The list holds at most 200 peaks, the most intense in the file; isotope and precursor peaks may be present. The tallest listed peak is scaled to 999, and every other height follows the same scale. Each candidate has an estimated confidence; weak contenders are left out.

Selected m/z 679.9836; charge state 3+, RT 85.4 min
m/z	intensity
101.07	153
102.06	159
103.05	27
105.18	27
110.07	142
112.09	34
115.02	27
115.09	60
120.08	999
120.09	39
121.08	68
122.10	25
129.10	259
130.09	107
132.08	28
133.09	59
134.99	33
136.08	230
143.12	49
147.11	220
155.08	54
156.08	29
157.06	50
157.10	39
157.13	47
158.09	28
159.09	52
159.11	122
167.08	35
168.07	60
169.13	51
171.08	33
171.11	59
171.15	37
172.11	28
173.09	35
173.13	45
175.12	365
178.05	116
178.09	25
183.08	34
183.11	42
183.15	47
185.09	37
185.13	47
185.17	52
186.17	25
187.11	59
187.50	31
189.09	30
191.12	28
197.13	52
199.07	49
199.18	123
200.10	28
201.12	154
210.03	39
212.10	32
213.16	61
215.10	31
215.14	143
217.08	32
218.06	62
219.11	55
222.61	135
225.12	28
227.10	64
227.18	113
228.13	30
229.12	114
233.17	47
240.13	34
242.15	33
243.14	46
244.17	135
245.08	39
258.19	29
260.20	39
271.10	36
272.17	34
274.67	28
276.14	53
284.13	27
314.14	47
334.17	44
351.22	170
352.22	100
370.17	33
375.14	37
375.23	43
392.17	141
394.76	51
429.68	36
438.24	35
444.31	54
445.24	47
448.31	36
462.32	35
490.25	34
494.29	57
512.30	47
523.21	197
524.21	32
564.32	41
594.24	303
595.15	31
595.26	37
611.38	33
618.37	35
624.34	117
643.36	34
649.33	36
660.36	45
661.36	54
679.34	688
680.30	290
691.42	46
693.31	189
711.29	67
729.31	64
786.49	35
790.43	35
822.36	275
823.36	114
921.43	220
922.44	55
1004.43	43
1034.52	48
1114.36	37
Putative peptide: QAESPESFQLVEVAMGC[+57.0215]R (secure)
Mass error: -0.3 ppm; Protein match: Diacylglycerol kinase theta (DGKQ, P52824); Observed mass: 2036.929 Da
Peak assignments: y1 (175.12), y3 (392.17), y4 (523.21), y5 (594.24), y6 (693.31), y7 (822.36), y8 (921.43), y9 (1034.52), b2 (200.10), b7 (729.31), b9 (1004.43), y1-NH3 (158.09), y3-NH3 (375.14), b2-NH3 (183.08), b7-H2O (711.29), a1 (101.07), a2 (172.11), int ESP (314.14), imm E (102.06), imm R-NH3 (112.09), imm F (120.08), imm F iso1 (121.08), y4 iso1 (524.21), y7 iso1 (823.36), y8 iso1 (922.44)

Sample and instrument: Sample organism: Homo sapiens. Sample details: material: colon tissue; method: LC-MS/MS, Q Exactive HF. Digestion enzyme: trypsin. Which fragmentation method? HCD.